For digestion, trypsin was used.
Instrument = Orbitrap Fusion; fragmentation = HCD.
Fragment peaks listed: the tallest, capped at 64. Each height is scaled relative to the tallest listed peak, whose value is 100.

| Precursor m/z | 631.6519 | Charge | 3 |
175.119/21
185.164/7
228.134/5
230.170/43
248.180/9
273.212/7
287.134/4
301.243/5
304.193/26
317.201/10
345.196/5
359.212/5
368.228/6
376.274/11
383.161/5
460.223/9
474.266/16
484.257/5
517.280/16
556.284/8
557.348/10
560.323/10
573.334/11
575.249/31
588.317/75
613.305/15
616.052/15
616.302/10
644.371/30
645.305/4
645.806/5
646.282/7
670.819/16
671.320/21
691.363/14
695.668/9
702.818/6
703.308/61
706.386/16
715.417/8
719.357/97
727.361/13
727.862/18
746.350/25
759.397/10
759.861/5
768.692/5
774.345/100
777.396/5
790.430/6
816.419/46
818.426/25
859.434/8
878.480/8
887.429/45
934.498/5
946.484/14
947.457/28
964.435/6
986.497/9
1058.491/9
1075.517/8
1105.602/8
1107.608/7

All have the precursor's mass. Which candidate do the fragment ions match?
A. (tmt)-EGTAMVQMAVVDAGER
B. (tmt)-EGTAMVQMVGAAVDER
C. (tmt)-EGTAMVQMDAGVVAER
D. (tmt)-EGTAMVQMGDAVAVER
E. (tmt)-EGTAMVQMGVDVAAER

D, which is (tmt)-EGTAMVQMGDAVAVER. Matching b and y ions: 10 for A, 10 for B, 12 for C, 14 for D and 11 for E.

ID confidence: 0.99
Fragment matches: 175.119 y1; 230.170 tag ion; 287.134 y2-NH3; 359.212 b1; 474.266 y4; 517.280 b3; 560.323 a4; 573.334 y5; 588.317 b4; 644.371 y6; 691.363 a5; 719.357 b5; 759.397 y7; 790.430 a6; 816.419 y8; 818.426 b6; 946.484 b7; 947.457 y9; 1058.491 y10-NH3; 1075.517 y10